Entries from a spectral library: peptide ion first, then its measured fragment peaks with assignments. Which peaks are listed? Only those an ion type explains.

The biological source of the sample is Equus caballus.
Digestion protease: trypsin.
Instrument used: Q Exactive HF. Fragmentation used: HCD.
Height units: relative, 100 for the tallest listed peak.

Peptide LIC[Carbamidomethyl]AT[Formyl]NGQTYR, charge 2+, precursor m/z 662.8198
<158.09, 2> y(1)-NH3
<175.12, 14> y(1)
<199.18, 70> a(2)
<204.08, 14> internal-C[Carbamidomethyl]A-CO
<227.18, 14> b(2)
<232.08, 11> internal-C[Carbamidomethyl]A
<274.12, 2> internal-IC[Carbamidomethyl]
<338.18, 7> y(2)
<361.12, 5> internal-C[Carbamidomethyl]AT[Formyl]
<387.21, 8> b(3)
<439.23, 8> y(3)
<540.73, 6> y(9)-H2O++
<549.74, 9> y(9)++
<567.29, 4> y(4)
<624.31, 10> y(5)
<738.35, 14> y(6)
<849.38, 13> y(7)-H2O
<867.40, 26> y(7)
<938.43, 37> y(8)
<1081.44, 7> y(9)-NH3
<1098.46, 100> y(9)
<1211.54, 3> y(10)
Match probability: 0.90

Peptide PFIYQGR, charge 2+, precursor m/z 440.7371
<101.07, 2> Imm-Q
<112.09, 1> Imm-R-NH3
<120.08, 12> Imm-F
<136.08, 3> Imm-Y
<158.09, 3> y(1)-NH3
<175.12, 6> y(1)
<215.11, 1> y(2)-NH3
<217.13, 77> a(2)
<232.14, 7> y(2)
<233.17, 5> internal-FI-CO
<245.13, 48> b(2)
<249.16, 2> internal-IY-CO
<261.16, 2> internal-FI
<277.15, 1> internal-IY
<292.13, 4> internal-YQ
<342.19, 1> y(3)-H2O
<343.17, 8> y(3)-NH3
<358.21, 5> b(3)
<360.20, 13> y(3)
<405.21, 1> internal-IYQ
<506.24, 4> y(4)-NH3
<523.26, 62> y(4)
<619.32, 2> y(5)-NH3
<636.35, 100> y(5)
<766.38, 2> y(6)-NH3
<783.41, 76> y(6)
Match probability: 0.99